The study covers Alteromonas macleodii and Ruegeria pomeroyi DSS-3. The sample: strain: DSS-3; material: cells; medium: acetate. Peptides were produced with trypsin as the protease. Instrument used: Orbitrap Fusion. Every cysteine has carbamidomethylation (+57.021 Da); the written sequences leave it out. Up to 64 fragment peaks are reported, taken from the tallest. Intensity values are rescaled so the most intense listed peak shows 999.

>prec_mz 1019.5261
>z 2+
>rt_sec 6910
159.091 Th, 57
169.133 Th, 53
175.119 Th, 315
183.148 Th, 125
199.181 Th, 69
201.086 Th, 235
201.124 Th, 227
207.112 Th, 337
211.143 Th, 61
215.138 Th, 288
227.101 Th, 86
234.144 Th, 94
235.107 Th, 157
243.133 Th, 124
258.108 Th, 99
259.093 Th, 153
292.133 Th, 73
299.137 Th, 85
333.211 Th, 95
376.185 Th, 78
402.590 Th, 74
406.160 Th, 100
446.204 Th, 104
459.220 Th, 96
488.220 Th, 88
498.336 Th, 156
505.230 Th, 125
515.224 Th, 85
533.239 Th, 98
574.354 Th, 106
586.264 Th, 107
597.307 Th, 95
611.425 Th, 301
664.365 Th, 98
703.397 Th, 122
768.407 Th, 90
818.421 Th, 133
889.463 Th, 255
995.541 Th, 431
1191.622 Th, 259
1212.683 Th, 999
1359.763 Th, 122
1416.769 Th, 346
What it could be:
  SFAGTSAGFPIIADEGLAVSK | secure
Error: -2.1 ppm
Intensity explained: 44%
Cleavages seen: 10 of 20
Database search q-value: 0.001
Species: Ruegeria pomeroyi
Observed mass: 2037.038 Da
Cleavage: one end was not made by the enzyme
Order not shown by the fragments: S1-F2, A3-A7, P10-I12, G16-A18, S20-K21
Identified fragments:
mz,ion
183.148,internal PI-CO
207.112,a2+
211.143,internal PI
234.144,y2+
235.107,b2+
333.211,y3+
446.204,b5-H2O+
533.239,b6-H2O+
574.354,y6+
703.397,y7+
818.421,y8+
889.463,y9+
1212.683,y12+
1359.763,y13+
1416.769,y14+